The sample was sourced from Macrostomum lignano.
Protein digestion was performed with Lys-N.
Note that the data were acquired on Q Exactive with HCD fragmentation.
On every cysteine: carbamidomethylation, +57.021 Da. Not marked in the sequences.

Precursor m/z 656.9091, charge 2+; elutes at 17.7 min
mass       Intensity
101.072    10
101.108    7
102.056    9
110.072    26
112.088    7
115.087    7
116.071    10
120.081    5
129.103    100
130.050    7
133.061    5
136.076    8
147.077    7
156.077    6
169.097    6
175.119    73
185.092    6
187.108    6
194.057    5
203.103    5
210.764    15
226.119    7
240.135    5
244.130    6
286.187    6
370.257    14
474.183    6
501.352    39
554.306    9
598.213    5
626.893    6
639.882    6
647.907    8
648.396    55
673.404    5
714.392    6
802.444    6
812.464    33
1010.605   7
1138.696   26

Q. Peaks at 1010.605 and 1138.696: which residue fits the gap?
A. The match is lysine (K): gap 128.091, residue mass 128.095.

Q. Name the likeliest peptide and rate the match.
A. KLIREGDVVKR (0.99)

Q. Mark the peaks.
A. 175.12 = y1, 501.35 = y4, 673.40 = y6, 802.44 = y7, 812.46 = b7, 1010.61 = b9, 1138.70 = b10, 286.19 = y2-NH3, 101.11 = a1, 647.91 = p-H2O²⁺, 648.40 = p-NH3²⁺, 102.06 = imm. E, 112.09 = imm. R-NH3